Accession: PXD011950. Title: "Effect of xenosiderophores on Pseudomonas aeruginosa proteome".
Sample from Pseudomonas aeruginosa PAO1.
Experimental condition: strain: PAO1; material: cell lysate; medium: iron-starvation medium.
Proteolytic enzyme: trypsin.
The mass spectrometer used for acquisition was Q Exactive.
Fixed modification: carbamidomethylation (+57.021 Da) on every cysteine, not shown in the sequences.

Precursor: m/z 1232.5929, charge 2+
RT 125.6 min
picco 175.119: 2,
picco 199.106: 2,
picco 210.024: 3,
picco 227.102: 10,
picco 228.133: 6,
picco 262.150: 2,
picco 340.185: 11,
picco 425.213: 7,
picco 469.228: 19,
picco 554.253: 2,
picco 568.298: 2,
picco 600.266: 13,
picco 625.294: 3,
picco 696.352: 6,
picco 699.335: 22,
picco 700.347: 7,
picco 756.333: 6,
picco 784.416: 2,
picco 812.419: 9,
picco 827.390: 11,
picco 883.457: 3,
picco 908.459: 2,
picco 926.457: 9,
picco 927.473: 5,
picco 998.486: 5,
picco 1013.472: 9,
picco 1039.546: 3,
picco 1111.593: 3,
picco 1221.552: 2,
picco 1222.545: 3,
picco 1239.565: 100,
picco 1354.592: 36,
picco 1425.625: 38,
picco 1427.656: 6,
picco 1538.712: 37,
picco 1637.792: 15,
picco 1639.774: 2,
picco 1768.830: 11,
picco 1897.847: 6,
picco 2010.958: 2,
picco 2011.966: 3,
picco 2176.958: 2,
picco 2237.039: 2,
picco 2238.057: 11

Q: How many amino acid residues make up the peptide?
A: It has 22 residues.

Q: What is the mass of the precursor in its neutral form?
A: By the relation M = (m/z − 1.00728) × 2, M is 2463.171 Da.

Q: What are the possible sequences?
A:
  VQPELEMVLADPEGSIMAEYSR (prob. 0.99)

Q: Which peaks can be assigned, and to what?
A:
- 1239.565: y11
- 1425.625: y13
- 1538.712: y14
- 1354.592: y12
- 699.335: internal-PELEMV
- 469.228: internal-PELE
- 1637.792: y15
- 600.266: internal-PELEM
- 340.185: internal-PEL
- 1768.830: y16
- 827.390: b7
- 227.102: internal-PE
- 926.457: b8
- 1013.472: y9
- 425.213: y3
- 228.133: b2
- 696.352: b6
- 756.333: y6
- 1897.847: y17
- 2011.966: y18 iso1
- 1039.546: b9
- 1222.545: y11-NH3
- 625.294: y5
- 1221.552: y11-H2O
- 262.150: y2
- 199.106: internal-PE-CO
- 908.459: b8-H2O
- 2237.039: y20
- 2010.958: y18
- 554.253: y4
- 175.119: y1